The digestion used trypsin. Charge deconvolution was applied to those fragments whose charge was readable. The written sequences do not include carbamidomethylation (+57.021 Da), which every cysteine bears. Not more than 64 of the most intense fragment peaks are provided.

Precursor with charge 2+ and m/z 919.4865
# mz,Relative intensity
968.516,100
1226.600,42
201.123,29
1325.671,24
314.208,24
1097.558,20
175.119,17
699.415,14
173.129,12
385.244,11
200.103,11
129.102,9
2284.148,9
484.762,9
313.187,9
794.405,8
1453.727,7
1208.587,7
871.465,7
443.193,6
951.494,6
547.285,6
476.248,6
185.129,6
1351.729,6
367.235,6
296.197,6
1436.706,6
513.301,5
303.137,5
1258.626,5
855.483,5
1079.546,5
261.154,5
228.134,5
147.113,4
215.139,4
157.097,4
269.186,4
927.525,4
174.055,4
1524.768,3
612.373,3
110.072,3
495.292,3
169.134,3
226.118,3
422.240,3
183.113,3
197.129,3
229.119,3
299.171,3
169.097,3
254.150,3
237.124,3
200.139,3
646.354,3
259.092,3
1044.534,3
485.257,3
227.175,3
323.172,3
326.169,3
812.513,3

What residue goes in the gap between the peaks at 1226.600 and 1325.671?
The separation is 99.071, consistent with valine (V) at residue mass 99.068.

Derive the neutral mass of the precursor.
Evaluating 2 × (m/z − 1.00728) gives 1836.958 Da.

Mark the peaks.
173.13: a2, 175.12: y1, 183.11: b2-H2O, 185.13: int. LA, 200.10: int. AQ, 200.14: int. QV-CO, 201.12: b2, 226.12: int. PQ, 227.18: int. LL, 228.13: int. QV, 229.12: int. VE, 259.09: int. EE, 296.20: b3-H2O, 299.17: int. AQV, 313.19: int. LAQ, 314.21: b3, 323.17: int. PPQ, 367.24: b4-H2O, 385.24: b4, 422.24: int. PPQV, 476.25: y4, 484.76: y9^2+, 495.29: b5-H2O, 513.30: b5, 547.29: y5, 612.37: b6, 646.35: y6, 871.47: y8, 951.49: y9-NH3, 968.52: y9, 1079.55: y10-H2O, 1097.56: y10, 1208.59: y11-H2O, 1226.60: y11, 1325.67: y12, 1436.71: y13-NH3, 1453.73: y13, 1524.77: y14

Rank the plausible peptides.
1) SLLAQVEEPPQVASVDR - 0.99

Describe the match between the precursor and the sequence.
The calculated m/z equals 919.4863; accordingly, the error equals +0.2 ppm.